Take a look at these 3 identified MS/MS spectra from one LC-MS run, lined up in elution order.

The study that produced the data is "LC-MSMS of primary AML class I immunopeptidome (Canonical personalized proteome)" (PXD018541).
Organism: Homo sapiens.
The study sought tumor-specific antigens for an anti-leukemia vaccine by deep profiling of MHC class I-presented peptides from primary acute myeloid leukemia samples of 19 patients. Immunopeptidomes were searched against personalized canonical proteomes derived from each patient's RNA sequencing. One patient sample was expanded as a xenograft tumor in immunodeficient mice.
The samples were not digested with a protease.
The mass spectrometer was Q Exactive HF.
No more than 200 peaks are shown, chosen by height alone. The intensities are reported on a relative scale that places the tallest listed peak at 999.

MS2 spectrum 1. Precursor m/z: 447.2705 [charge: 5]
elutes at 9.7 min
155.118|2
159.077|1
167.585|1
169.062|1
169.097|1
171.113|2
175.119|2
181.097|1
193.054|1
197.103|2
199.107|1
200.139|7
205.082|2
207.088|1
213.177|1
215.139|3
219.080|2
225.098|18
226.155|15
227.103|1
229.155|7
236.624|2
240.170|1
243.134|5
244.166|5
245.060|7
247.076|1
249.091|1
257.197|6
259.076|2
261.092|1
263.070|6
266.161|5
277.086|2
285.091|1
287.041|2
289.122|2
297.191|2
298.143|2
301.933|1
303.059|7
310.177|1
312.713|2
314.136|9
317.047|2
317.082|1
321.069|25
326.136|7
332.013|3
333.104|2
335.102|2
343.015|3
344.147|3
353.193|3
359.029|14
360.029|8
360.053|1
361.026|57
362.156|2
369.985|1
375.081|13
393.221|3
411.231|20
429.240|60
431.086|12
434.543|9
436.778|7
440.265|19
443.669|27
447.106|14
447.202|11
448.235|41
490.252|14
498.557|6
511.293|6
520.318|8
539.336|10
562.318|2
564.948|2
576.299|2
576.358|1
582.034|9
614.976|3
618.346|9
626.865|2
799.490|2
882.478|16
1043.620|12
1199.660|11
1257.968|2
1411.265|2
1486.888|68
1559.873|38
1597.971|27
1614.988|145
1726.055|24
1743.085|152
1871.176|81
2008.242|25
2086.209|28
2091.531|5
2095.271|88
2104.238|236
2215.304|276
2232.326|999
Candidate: HSHKKKKIRTSPTFRRPK
Assignment confidence: good
Monoisotopic mass: 2231.3240 Da; Intensity explained: 62%; Cleavages seen: 8 of 17; Source protein: Large ribosomal subunit protein uL23 (RPL23A, P62750); Measured neutral mass: 2231.316 Da; Order not shown by the fragments: K7-R16
Peak assignments: 197.10 a2+, 207.09 b2-H2O+, 225.10 b2+, 226.16 y2-H2O+, 236.62 b4-H2O++, 244.17 y2+, 344.15 b3-H2O+, 353.19 int(SHK), 362.16 b3+, 443.67 precursor-H2O^5, 490.25 b4+, 539.34 y4-NH3+, 618.35 b5+, 799.49 y13-NH3++, 1043.62 b17++, 1486.89 y12+, 1597.97 y13-NH3+, 1614.99 y13+, 1726.06 y14-NH3+, 1743.09 y14+, 1871.18 y15+, 2008.24 y16+, 2086.21 b17+, 2095.27 y17+, 2232.33 precursor+

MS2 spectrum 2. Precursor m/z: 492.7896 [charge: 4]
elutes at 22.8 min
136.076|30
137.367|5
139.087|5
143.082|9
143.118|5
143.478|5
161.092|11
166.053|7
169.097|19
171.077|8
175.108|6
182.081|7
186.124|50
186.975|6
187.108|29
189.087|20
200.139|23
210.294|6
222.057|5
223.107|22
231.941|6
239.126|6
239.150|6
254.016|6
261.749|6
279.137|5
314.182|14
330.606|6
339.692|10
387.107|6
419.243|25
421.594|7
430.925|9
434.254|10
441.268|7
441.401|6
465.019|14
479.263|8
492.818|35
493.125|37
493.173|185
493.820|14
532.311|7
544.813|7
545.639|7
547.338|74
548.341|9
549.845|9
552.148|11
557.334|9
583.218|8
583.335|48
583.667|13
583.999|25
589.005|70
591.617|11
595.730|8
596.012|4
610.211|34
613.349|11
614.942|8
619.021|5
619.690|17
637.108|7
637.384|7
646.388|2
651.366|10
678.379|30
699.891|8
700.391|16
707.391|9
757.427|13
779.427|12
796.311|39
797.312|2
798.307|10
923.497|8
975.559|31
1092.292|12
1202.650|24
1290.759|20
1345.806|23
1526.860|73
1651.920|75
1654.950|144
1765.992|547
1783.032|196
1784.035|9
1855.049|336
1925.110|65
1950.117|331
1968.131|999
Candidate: GKQKKTRKYATMKRML
Assignment confidence: good
Monoisotopic mass: 1967.1285 Da; Intensity explained: 55%; Cleavages seen: 8 of 15; Source protein: rRNA-processing protein FCF1 homolog (FCF1, Q9Y324); Measured neutral mass: 1967.129 Da; Order not shown by the fragments: G1-K2, T6-A10, R14-L16
Peak assignments: 136.08 immonium Y, 169.10 b2-NH3+, 186.12 b2+, 314.18 b3+, 339.69 y5++, 419.24 y3+, 430.93 b11+++, 547.34 y4+, 548.34 y4+ 13C, 678.38 y5+, 699.89 y11++, 779.43 y6+, 1290.76 b11+, 1526.86 y12+, 1654.95 y13+, 1765.99 y14-NH3+, 1783.03 y14+, 1784.04 y14+ 13C, 1968.13 precursor+

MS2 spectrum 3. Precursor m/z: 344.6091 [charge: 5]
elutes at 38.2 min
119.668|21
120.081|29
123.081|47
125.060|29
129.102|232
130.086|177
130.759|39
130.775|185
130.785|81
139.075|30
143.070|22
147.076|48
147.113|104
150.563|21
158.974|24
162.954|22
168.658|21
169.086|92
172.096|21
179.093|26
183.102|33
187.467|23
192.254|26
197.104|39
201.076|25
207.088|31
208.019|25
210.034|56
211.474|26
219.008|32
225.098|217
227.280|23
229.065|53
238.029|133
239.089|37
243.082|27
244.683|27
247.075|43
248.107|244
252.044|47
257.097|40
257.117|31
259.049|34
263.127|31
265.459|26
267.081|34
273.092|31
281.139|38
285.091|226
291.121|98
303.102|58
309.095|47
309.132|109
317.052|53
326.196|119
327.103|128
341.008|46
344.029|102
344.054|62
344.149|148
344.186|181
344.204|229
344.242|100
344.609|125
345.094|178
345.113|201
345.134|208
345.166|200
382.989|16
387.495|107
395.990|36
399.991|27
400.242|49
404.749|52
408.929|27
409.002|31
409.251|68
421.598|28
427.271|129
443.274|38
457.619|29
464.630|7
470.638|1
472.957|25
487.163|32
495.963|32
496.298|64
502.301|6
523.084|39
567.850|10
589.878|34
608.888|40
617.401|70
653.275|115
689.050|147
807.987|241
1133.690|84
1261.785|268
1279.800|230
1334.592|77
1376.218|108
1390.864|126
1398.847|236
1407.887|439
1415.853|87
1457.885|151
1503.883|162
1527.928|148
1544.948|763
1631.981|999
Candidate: SSHKTFRIKRFLAK
Assignment confidence: good
Monoisotopic mass: 1718.0104 Da; Intensity explained: 41%; Cleavages seen: 6 of 13; Source protein: Large ribosomal subunit protein eL39 (RPL39, P62891); Measured neutral mass: 1718.009 Da; Order not shown by the fragments: F6-A13
Peak assignments: 120.08 immonium F, 129.10 y1-H2O+, 130.09 y1-NH3+, 147.08 a2+, 147.11 y1+, 197.10 int(SH-CO), 207.09 int(SH-H2O), 225.10 int(SH), 341.01 precursor-H2O^5, 344.61 precursor^5, 427.27 y10+++, 589.88 y9++, 807.99 y13-NH3++, 1261.79 y10-H2O+, 1279.80 y10+, 1390.86 y11-NH3+, 1407.89 y11+, 1527.93 y12-NH3+, 1544.95 y12+, 1631.98 y13+